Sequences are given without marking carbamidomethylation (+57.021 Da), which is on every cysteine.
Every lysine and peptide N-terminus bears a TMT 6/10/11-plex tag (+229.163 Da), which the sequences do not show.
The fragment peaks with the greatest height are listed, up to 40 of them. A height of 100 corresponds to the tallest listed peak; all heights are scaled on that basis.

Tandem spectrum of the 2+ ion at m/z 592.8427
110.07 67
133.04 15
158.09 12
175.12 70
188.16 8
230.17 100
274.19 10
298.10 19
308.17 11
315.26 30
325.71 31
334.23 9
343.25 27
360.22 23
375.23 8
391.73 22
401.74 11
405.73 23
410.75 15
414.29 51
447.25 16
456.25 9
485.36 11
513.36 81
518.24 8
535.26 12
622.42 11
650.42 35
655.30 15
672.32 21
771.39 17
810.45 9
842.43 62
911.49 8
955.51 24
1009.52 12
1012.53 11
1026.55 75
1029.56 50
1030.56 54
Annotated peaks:
ion	m/z
y1+ +R	175.12
y2+ +V	274.19
y3+ +T	375.23
y4+ +C	535.26
y5+ +H	672.32
y6+ +V	771.39
y7+ +A	842.43
b1+ +I	343.25
b2+ +A	414.29
b3+ +V	513.36
b4+ +H	650.42
b4++	325.71
b5+ +C	810.45
b5++	405.73
b6+ +T	911.49
b6++	456.25
y1-NH3+	158.09
y4-NH3+	518.24
y5-NH3+	655.30
b6-H2O++	447.25
a1+	315.26
a3+	485.36
a4+	622.42
int HC	298.10
int AVH	308.17
imm(H)	110.07
imm(C(cam))	133.04
cleaved tag	230.17
Interpretation: IAVHCTVR
Match confidence: very high, 99%
Lower-ranked matches: none in contention
Modifications: only the fixed ones | Calculated monoisotopic mass: 1183.6699 Da | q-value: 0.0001 | From protein: Large ribosomal subunit protein uL5 (RpL11, P46222) | Location: 73-80 | Neutral mass: 1183.671 Da

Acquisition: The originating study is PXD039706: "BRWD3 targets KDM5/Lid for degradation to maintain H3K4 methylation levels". Species: Drosophila melanogaster. Experimental condition: material: embryos; time: 18-24 h after egg laying; extract: anti-HA immunoprecipitation; mixed conditions: BRWD3-HA IP and Oregon-R control IP, 3 replicates each. The peptides come from proteins digested with trypsin. The instrument in this experiment was Orbitrap Fusion; ions were fragmented by HCD.